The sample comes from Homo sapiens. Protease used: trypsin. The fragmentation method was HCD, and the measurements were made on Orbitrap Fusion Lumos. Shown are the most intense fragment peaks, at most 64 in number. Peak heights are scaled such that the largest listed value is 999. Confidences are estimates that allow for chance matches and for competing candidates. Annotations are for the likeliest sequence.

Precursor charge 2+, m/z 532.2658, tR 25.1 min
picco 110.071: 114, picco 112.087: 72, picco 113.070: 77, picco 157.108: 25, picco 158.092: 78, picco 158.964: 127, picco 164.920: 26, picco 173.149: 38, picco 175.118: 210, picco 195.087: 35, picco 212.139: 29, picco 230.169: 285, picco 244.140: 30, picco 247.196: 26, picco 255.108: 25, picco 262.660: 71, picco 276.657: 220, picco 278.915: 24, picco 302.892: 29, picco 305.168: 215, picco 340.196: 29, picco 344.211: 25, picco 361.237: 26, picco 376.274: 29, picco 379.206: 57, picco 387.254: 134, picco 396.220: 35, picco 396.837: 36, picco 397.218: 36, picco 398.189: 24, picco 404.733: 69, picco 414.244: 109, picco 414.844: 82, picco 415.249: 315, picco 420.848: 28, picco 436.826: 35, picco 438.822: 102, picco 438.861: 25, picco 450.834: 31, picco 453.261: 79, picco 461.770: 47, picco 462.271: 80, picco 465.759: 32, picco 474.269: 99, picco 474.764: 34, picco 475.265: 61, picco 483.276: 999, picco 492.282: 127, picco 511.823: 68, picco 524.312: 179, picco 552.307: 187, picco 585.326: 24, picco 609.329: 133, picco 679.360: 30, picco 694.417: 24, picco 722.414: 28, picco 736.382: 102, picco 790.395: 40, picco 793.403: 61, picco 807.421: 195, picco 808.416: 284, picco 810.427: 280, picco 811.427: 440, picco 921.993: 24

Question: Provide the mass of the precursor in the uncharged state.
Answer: Result 1062.517 Da; calc: (m/z − 1.00728) × 2.

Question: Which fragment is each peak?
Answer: imm. H 110.07; imm. R-NH3 112.09; y1-H2O+ 157.11; y1-NH3+ 158.09; y1+ 175.12; internal HG 195.09; intact tag 230.17; y2-H3PO4+ 244.14; b4++ 276.66; b5++ 305.17; b2+ 344.21; internal AHGL 379.21; a3+ 387.25; b7-H3PO4++ 396.22; y4-H3PO4+ 414.24; b3+ 415.25; precursor-H3PO4++ 483.28; a4+ 524.31; b4+ 552.31; b5+ 609.33; y7-H3PO4+ 679.36; a6+ 694.42; b6+ 722.41

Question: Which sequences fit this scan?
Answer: (tmt)-GGAHGLS(ph)R
Est. probability: 0.99